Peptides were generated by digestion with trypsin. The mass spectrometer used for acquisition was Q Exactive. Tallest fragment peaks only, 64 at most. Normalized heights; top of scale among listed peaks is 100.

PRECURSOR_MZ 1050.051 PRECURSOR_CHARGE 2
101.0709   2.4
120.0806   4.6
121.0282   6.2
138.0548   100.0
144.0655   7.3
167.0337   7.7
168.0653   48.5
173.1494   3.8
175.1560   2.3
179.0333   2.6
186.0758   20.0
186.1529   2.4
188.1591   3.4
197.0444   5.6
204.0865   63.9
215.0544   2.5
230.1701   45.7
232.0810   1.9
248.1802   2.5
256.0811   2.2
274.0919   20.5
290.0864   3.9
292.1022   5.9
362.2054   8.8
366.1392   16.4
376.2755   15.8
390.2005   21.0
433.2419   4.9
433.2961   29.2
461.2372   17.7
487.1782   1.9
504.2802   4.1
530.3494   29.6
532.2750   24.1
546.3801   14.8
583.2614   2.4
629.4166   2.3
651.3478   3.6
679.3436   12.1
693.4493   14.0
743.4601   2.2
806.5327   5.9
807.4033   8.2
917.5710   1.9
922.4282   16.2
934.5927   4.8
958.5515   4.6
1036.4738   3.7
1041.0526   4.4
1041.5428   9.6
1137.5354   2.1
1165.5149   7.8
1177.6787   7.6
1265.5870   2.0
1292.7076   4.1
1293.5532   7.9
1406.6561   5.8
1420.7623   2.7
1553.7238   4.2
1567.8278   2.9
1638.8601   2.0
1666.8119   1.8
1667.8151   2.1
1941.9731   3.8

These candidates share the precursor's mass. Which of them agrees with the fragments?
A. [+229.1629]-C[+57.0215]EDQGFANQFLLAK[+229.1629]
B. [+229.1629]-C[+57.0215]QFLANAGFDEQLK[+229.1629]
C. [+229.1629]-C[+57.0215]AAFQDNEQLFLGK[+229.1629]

C, peptide [+229.1629]-C[+57.0215]AAFQDNEQLFLGK[+229.1629]. Tally of matched b and y ions: 2 for A, 2 for B and 22 for C.

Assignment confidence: 0.99
Fragment ions: 230.1701 (intact tag); 433.2961 (y2); 532.2750 (b3); 390.2005 (b1); 461.2372 (b2); 922.4282 (b6); 376.2755 (y1); 546.3801 (y3); 693.4493 (y4); 679.3436 (b4); 1041.5428 (precursor-NH3²⁺); 362.2054 (a1); 807.4033 (b5); 1165.5149 (b8); 1177.6787 (y8); 806.5327 (y5); 1406.6561 (b10); 433.2419 (a2); 934.5927 (y6); 120.0806 (imm(F)); 1041.0526 (precursor-H2O²⁺); 1553.7238 (b11); 1292.7076 (y9); 504.2802 (a3); 1036.4738 (b7); 651.3478 (a4); 1567.8278 (y11); 1420.7623 (y10); 101.0709 (imm(Q)); 1667.8151 (b12 13C); 1638.8601 (y12); 917.5710 (y6-NH3); 487.1782 (internal QDNE); 1666.8119 (b12)